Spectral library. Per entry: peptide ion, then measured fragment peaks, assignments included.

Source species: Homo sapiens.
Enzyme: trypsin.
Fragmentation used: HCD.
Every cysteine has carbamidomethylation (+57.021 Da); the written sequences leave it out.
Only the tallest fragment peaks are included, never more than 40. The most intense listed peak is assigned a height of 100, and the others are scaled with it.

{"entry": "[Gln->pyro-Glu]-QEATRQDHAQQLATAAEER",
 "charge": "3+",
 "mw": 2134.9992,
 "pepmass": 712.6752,
 "Mz": [129.1020, 175.1188, 200.1028, 304.1612, 452.2068, 461.2113, 466.2030, 475.2087, 496.7300, 504.2405, 510.7274, 519.2405, 560.7576, 574.7565, 575.2684, 583.2703, 624.7888, 629.7818, 630.2751, 638.7857, 676.3250, 681.3304, 695.3297, 701.3275, 706.9991, 730.8469, 747.3619, 772.3648, 812.3514, 819.4005, 860.4461, 949.4122, 971.4820, 988.5049, 992.4527, 1020.4476, 1099.5314, 1116.5623, 1148.5071, 1187.6014],
 "height": [18, 27, 7, 32, 9, 93, 12, 99, 13, 12, 45, 32, 23, 80, 22, 28, 33, 8, 18, 88, 66, 9, 19, 7, 32, 15, 100, 14, 71, 7, 72, 40, 12, 48, 10, 24, 9, 25, 11, 11],
 "ion": ["", "y1", "AQ internal", "y2", "", "", "b8-H2O++", "b8++", "", "y4", "b9++", "", "", "b10++", "", "", "", "b11-H2O++", "b11-NH3++", "b11++", "y6", "", "b12++", "", "prec-NH3+++", "b13++", "y7", "b14-H2O++", "b7", "", "y8", "b8", "y9-NH3", "y9", "a9", "b9", "y10-NH3", "y10", "b10", "y11"]}
Confidence: 99%

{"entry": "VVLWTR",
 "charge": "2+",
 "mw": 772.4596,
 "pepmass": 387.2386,
 "Mz": [129.1028, 141.1027, 158.0935, 159.0922, 171.1498, 175.1196, 185.1658, 199.1449, 199.1811, 213.1602, 248.1609, 259.1410, 272.1766, 276.1676, 288.1694, 300.1715, 401.2161, 401.7423, 445.2203, 462.2469, 548.2849, 557.3210, 558.3077, 575.3319, 674.4006, 689.3981],
 "height": [1, 2, 1, 2, 53, 9, 2, 21, 3, 1, 1, 5, 2, 7, 2, 3, 2, 1, 3, 29, 5, 1, 2, 100, 18, 2],
 "ion": ["", "", "y1-NH3", "Imm-W", "a2", "y1", "VL-CO internal", "b2", "", "VL internal", "", "y2-NH3", "LW-CO internal", "y2", "y4++", "LW internal", "", "", "y3-NH3", "y3", "", "y4-H2O", "y4-NH3", "y4", "y5", ""]}
Confidence: 99%